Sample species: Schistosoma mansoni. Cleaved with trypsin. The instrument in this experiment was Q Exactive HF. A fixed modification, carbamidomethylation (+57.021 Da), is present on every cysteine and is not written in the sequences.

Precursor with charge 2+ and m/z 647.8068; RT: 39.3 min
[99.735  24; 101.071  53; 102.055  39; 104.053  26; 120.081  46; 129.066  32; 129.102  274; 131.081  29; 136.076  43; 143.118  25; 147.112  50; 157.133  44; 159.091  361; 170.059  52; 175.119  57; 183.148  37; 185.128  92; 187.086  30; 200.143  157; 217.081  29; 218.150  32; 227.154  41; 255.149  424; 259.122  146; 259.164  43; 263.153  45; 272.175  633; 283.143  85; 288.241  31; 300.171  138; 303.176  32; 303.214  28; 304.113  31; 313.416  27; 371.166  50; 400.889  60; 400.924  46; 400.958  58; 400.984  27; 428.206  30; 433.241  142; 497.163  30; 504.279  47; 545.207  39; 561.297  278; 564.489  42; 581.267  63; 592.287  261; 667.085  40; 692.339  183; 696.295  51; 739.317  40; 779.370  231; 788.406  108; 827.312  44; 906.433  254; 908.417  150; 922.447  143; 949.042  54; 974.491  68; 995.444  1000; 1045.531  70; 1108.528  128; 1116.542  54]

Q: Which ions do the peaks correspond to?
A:
mz,ion
147.112,y1 +K
218.150,y2 +A
433.241,y4 +SQ
504.279,y5 +A
561.297,y6 +G
692.339,y7 +M
779.370,y8 +S
908.417,y9 +E
995.444,y10 +S
1108.528,y11 +L
300.171,b2 +WL
129.102,y1-H2O
272.175,a2
129.066,internal GA
217.081,internal SE
304.113,internal SES
101.071,immonium Q
102.055,immonium E
104.053,immonium M
159.091,immonium W

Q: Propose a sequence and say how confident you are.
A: WLSESMGASQAK, probability 99%